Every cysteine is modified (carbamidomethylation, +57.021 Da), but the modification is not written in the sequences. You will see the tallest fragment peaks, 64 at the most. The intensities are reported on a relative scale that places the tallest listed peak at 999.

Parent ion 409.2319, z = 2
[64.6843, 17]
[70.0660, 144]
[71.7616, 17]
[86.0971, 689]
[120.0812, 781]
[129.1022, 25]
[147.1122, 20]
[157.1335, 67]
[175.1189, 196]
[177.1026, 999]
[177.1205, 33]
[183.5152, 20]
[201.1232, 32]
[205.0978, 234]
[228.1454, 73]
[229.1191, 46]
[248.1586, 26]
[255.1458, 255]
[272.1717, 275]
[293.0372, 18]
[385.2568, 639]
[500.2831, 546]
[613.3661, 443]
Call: GFLDIPR
How sure: very high
Mods: none; Explained intensity: 94%; Backbone bonds with an ion: 5 of 6; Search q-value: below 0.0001; Residues the ladder does not order: G1-F2
Peak assignments:
175.1189	y1
272.1717	y2
385.2568	y3
500.2831	y4
613.3661	y5
205.0978	b2
255.1458	y2-NH3
177.1026	a2
201.1232	int. LD-CO
229.1191	int. LD
70.0660	P immonium
86.0971	L/I immonium
120.0812	F immonium

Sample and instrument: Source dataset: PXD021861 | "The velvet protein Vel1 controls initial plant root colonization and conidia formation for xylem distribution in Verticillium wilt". Sampled organism(s): Verticillium dahliae JR2. Conditions of this sample: strain: JR2; material: mycelium; medium: potato dextrose medium; time: 72 h growth; extract: GFP-Trap affinity pull-down. The protease here was trypsin. Tandem mass spectra were obtained on Q Exactive HF. Note that fragments of known charge are reported as if singly charged.